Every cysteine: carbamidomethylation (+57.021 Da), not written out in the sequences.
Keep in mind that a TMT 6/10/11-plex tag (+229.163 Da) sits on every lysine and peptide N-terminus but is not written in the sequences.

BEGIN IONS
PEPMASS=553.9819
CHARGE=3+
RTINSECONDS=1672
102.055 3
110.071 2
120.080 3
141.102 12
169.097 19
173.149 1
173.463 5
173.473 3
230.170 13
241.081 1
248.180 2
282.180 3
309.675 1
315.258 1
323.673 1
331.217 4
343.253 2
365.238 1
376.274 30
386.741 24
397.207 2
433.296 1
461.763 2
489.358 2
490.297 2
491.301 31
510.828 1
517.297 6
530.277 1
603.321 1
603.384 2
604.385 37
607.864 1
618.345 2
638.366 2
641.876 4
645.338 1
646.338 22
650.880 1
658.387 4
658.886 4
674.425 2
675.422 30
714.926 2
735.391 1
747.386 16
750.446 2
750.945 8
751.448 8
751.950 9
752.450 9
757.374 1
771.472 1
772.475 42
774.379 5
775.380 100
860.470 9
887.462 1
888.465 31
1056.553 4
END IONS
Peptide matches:
1. TWEEIPALDK (prob. 0.99)
Mass error: -2.8 ppm
Matched intensity: 81%
Bond coverage: 9 of 9
Protein's organism: Escherichia coli
Measured neutral mass: 1658.924 Da
Order taken from the database: none
Ion assignments: y1 = 376.274, y2 = 491.301, y3 = 604.385, y4 = 675.422, y5 = 772.475, y5++ = 386.741, b1 = 331.217, b2 = 517.297, b3 = 646.338, b4 = 775.380, b5 = 888.465, b7 = 1056.553, b4-H2O = 757.374, a3 = 618.345, a4 = 747.386, a5 = 860.470, internal-PA-CO = 141.102, internal-PA = 169.097, internal-IPA = 282.180, internal-PALD = 397.207, imm. E = 102.055, intact tag = 230.170

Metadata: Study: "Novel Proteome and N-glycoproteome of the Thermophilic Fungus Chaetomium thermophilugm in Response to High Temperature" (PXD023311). The specimen is from Thermochaetoides thermophila. Recorded for this sample: strain: CGMCC 3.17990; material: mycelium; medium: CCM medium; time: 3 days growth; temperature: 30, 50 and 55 °C mixed in one TMT set; fraction: 14. For digestion, trypsin was used. Fragmentation: HCD; instrument: Q Exactive Plus.